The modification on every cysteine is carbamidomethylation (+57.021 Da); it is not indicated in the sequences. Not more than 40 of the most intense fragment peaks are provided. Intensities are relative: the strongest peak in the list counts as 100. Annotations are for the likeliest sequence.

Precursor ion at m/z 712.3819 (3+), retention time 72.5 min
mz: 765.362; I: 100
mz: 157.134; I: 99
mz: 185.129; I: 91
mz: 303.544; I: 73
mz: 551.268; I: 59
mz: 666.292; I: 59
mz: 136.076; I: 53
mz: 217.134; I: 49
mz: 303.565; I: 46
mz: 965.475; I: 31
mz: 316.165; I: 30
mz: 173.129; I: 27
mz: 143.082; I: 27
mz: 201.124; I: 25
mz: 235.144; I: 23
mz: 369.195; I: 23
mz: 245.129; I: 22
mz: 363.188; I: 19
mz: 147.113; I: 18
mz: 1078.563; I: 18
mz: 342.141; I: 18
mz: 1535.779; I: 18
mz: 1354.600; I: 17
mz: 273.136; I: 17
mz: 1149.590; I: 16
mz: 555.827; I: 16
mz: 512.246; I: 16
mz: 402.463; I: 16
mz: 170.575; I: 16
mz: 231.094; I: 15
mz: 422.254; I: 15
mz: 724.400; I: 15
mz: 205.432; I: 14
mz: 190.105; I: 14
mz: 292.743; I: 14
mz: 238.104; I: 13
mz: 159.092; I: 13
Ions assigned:
mz,ion
147.11,y1
363.19,y3
551.27,y5
666.29,y6
765.36,y7
965.48,y9
1078.56,y10
1149.59,y11
185.13,b2
724.40,b8-H2O
157.13,a2
173.13,int. TV-CO
201.12,int. TV
217.13,int. PF-CO
245.13,int. PF
316.17,int. PFA
Best candidate: ALVSGNTVPFALSLVDSTSEK
Match probability: 0.90
Modifications: none
Chemical formula: C94H155N23O33
Theoretical neutral mass: 2134.1158 Da
Backbone bonds with an ion: 9 of 20
Protein's organism: Equus caballus
Termini: one end was not made by the enzyme
Order taken from the database: A1-L2, V3-F10, S13-L14, S17-T18, S19-E20

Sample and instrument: The biological material was derived from Equus caballus. Label-free proteomics of equine cheek tooth dentin to find protein changes with ageing and with dental disease (apical infection). Teeth came from three groups of five horses: mature adult, old (healthy, age-matched control for disease) and diseased; this dataset is the dentin part of a four-tissue study. The proteins were cleaved with trypsin. Instrument of acquisition: Q Exactive HF.